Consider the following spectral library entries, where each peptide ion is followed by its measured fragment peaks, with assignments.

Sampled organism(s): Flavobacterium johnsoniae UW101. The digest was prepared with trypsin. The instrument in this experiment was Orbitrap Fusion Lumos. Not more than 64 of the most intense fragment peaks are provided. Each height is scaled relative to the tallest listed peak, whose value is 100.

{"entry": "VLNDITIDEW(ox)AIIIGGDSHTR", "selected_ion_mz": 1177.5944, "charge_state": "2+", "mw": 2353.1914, "ms2": [[175.118, 5, "y1"], [185.163, 15, "a2"], [213.158, 18, "b2"], [215.137, 4, "internal IT"], [228.133, 3, "internal LN"], [229.117, 3, "internal DI"], [230.076, 12, "internal ND"], [245.075, 3, "internal DE"], [256.107, 3], [276.165, 4, "y2"], [296.195, 5], [315.164, 4], [327.201, 7, "b3"], [330.164, 5, "internal DIT"], [343.159, 36, "internal LND"], [369.190, 4], [409.169, 4], [411.222, 8], [413.224, 4, "y3"], [425.201, 3, "b4-NH3"], [426.196, 11], [428.248, 5], [439.217, 3], [442.227, 39, "b4"], [444.207, 6, "internal NDIT"], [456.242, 4, "internal LNDI"], [482.275, 3], [500.255, 49, "y4"], [510.289, 7], [518.184, 3, "internal DEW(ox)A"], [522.253, 5], [525.264, 7], [527.316, 8, "a5"], [539.279, 6], [540.265, 4], [555.310, 5, "b5"], [557.290, 4], [593.325, 3], [621.320, 5], [638.347, 8, "b6-H2O"], [639.338, 4], [656.358, 6, "b6"], [672.304, 6, "y6"], [712.298, 6, "y7-NH3"], [714.305, 3], [729.323, 39, "y7"], [825.382, 3, "y8-NH3"], [842.406, 31, "y8"], [938.467, 3, "y9-NH3"], [955.490, 34, "y9"], [1068.573, 17, "y10"], [1139.608, 17, "y11"], [1263.635, 3], [1305.663, 5], [1306.651, 10], [1323.670, 100, "y12-H2O"], [1341.680, 16, "y12"], [1452.710, 8, "y13-H2O"], [1470.722, 16, "y13"], [1568.733, 4, "y14-NH3"], [1585.748, 23, "y14"], [1698.830, 9, "y15"], [1799.877, 13, "y16"], [1800.879, 16, "y16 iso1"]]}
Confidence: 0.90

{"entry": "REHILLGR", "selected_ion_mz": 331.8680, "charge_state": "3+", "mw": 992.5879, "ms2": [[100.050, 3], [110.070, 33, "immonium H"], [112.086, 11, "immonium R-NH3"], [113.070, 2], [115.086, 4], [116.070, 6], [120.080, 2], [129.101, 3], [129.113, 1, "a1"], [139.097, 2], [157.107, 6, "y1-H2O"], [158.091, 16, "y1-NH3"], [171.111, 3, "internal LG"], [172.107, 6], [173.091, 4], [175.118, 37, "y1"], [180.087, 2], [189.105, 2], [189.596, 2], [190.117, 2], [198.087, 3], [198.110, 35], [199.179, 20, "internal IL-CO"], [203.102, 3, "b3-H2O²⁺"], [209.091, 1], [212.107, 11, "b3²⁺"], [215.113, 24, "y2-NH3"], [221.102, 2], [223.154, 1], [226.118, 4], [227.102, 3], [227.174, 11, "internal IL"], [232.139, 19, "y2"], [241.128, 8], [244.128, 1], [254.652, 2], [258.154, 7, "a2"], [267.107, 2, "internal EH"], [268.139, 3, "b2-H2O"], [269.123, 8, "b2-NH3"], [270.155, 2], [271.176, 1], [274.116, 1], [284.196, 1, "internal LLG"], [286.149, 36, "b2"], [303.199, 2], [310.185, 2], [313.185, 2], [328.196, 13, "y3-NH3"], [345.223, 52, "y3"], [378.187, 5], [388.170, 2], [395.213, 56, "a3"], [405.197, 10, "b3-H2O"], [406.181, 7, "b3-NH3"], [423.207, 100, "b3"], [423.269, 4], [441.280, 5, "y4-NH3"], [458.306, 59, "y4"], [508.296, 19, "a4"], [536.290, 12, "b4"], [539.765, 1], [571.388, 10, "y5"], [621.380, 2]]}
Confidence: 0.99